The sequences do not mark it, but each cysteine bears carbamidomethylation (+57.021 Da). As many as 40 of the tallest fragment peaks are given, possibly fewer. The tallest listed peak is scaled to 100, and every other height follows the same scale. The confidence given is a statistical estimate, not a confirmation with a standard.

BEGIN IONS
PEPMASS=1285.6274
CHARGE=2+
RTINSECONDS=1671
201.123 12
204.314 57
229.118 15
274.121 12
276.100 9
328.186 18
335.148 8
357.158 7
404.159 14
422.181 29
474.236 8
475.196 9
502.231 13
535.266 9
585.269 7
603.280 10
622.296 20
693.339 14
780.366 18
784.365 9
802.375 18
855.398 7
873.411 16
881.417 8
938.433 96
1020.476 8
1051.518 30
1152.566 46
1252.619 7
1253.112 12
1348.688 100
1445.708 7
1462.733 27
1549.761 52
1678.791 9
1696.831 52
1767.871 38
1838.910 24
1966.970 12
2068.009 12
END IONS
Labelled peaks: 335.148: y(2), 422.181: y(3), 535.266: y(4), 622.296: y(5), 693.339: y(6), 780.366: y(7), 881.417: y(8), 938.433: y(9), 1051.518: y(10), 1152.566: y(11), 1348.688: y(13), 1462.733: y(14), 1549.761: y(15), 1696.831: y(16), 229.118: b(2), 328.186: b(3), 1445.708: y(14)-17, 201.123: a(2)
Peptide: DIVM[Oxidation]TQAVFSNPVTLGTSASISCR
Confidence in the match: 95%
Modifications: oxidation on M4
Share of listed intensity explained: 64%
Backbone bonds with an ion: 16 of 23
Source protein: Ig kappa chain V-II region 17S29.1 (P03976)
Position in protein: 1-24
Order not fixed by the main ion series: D1-I2, M4-V8, P12-V13, C23-R24

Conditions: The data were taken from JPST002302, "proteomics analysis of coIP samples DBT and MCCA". This one is from Mus musculus. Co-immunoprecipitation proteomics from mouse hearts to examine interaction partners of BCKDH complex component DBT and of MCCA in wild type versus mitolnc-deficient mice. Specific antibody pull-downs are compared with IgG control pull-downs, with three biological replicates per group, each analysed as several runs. The sample: genotype: wild type; treatment: anti-MCCA antibody pull-down. For digestion, trypsin was used. How were the spectra acquired? On Q Exactive, using HCD.